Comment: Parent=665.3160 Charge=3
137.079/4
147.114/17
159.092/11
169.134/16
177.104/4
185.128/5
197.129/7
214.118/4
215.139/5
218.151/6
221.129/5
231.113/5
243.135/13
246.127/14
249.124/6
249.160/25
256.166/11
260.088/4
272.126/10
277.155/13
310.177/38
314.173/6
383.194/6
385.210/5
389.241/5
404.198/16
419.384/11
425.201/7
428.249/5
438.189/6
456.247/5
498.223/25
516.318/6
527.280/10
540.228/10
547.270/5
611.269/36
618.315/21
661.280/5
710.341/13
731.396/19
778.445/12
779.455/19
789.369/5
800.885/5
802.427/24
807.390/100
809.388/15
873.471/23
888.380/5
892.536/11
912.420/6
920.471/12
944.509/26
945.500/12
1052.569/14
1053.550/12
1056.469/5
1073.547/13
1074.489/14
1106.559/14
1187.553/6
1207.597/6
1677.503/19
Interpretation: AGFTSADHTWLPVADDYK
How sure: 0.99
Alternatives: none found
Elemental formula: C91H128N22O29
Error: +2.2 ppm
Intensity explained: 43%
Bonds covered: 11 of 17
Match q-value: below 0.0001
Protein match: Maltase A1 (Mal-A1, P07190)
Protein's organism: Drosophila melanogaster
Precursor neutral mass: 1992.926 Da
Stretches of unproven order: A1-T4, S5-H8
Marked peaks: y7 = 807.39, y2 = 310.18, y5 = 611.27, internal PVADD = 498.22, y1 = 147.11, y7++ = 404.20, y14++ = 809.39, y9 = 1106.56, y6 = 710.34, y8 = 920.47, imm W = 159.09, y4 = 540.23, y3 = 425.20, internal PVAD = 383.19, y10 = 1207.60, b11 = 1187.55, b9 = 888.38, internal PVADDY = 661.28, y7-H2O = 789.37, b10-H2O = 1056.47
Probable co-eluting peptide: AALEAAAIAEAEAK/2 at m/z 664.86, with y2 = 218.15, b3 = 256.17, b4 = 385.21, b5 = 456.25, b6 = 527.28, y5 = 547.27, y6 = 618.32, y7 = 731.40, y8 = 802.43, y9 = 873.47, y10 = 944.51, y11 = 1073.55

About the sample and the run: The analysed material came from Drosophila melanogaster. The sample: material: flight muscle. Proteolytic enzyme: trypsin. Spectra were acquired by HCD fragmentation; the instrument was Q Exactive HF.